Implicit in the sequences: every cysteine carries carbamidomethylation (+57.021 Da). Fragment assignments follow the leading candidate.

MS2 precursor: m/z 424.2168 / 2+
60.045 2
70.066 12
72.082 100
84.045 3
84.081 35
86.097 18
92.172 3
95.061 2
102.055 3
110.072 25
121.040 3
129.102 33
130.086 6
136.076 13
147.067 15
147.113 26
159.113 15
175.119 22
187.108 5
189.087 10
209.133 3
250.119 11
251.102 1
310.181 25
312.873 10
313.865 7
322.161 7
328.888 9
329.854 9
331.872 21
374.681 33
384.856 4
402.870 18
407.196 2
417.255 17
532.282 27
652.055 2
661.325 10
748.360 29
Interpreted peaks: 175.119 [y1], 417.255 [y3], 532.282 [y4], 661.325 [y5], 748.360 [y6], 374.681 [y6++], 187.108 [b2], 322.161 [y5-H2O++], 159.113 [a2], 60.045 [imm(S)], 72.082 [imm(V)], 84.045 [imm(E-H2O)], 84.081 [imm(K-NH3)], 102.055 [imm(E)]
ID: VSEDKNR (0.99)
PTMs: none; Monoisotopic mass: 846.4195 Da; Explained intensity: 52%; Backbone bonds with an ion: 5 of 6; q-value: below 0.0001; Residues the ladder does not order: K5-N6

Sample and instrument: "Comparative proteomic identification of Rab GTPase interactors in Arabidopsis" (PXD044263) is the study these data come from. Species of origin: Arabidopsis thaliana. Experimental condition: strain: Col-0; material: roots; treatment: naphthyl acetic acid; dose: 5 µM; time: 3 days after treatment (17 days growth); medium: 0.3x Murashige and Skoog, 1% sucrose, liquid; extract: anti-GFP co-immunoprecipitation of crosslinked microsomes. The peptides result from digestion with trypsin. The spectra were recorded on Q Exactive.